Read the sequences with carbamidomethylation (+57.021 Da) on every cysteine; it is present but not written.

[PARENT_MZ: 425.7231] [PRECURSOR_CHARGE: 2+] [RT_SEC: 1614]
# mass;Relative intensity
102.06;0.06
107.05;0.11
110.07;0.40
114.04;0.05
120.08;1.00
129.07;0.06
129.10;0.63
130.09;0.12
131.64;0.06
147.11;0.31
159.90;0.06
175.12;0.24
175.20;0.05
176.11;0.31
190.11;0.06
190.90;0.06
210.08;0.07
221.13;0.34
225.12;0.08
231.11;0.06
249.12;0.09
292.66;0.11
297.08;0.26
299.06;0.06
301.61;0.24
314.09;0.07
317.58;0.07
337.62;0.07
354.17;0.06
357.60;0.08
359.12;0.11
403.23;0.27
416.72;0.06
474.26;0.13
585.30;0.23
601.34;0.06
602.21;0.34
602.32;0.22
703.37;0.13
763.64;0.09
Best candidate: FTQAGAQK (almost certain, 99%)
PTMs: none | Precursor mass error: -3.3 ppm | Matched intensity: 53% | Bonds covered: 5 of 7 | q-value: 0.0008 | Neutral mass: 849.432 Da | Residues whose order the peaks leave open: G5-Q7
Annotation: 147.11 = y1; 403.23 = y4; 474.26 = y5; 602.32 = y6; 703.37 = y7; 249.12 = b2; 129.10 = y1-H2O; 130.09 = y1-NH3; 585.30 = y6-NH3; 231.11 = b2-H2O; 221.13 = a2; 416.72 = parent-H2O(2+); 129.07 = int AG; 120.08 = immonium F

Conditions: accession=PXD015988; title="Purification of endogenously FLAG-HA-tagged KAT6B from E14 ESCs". Material from Mus musculus was analysed. The sample: strain: E14 embryonic stem cells; material: nuclear extract; genotype: endogenous N-terminal FLAG-HA-tagged Kat6b; treatment: FLAG affinity purification, bait KAT6B; extract: anti-FLAG pull-down eluate, in-gel trypsin digest. enzyme=trypsin. MS/MS on Orbitrap Fusion Lumos, fragmentation by HCD.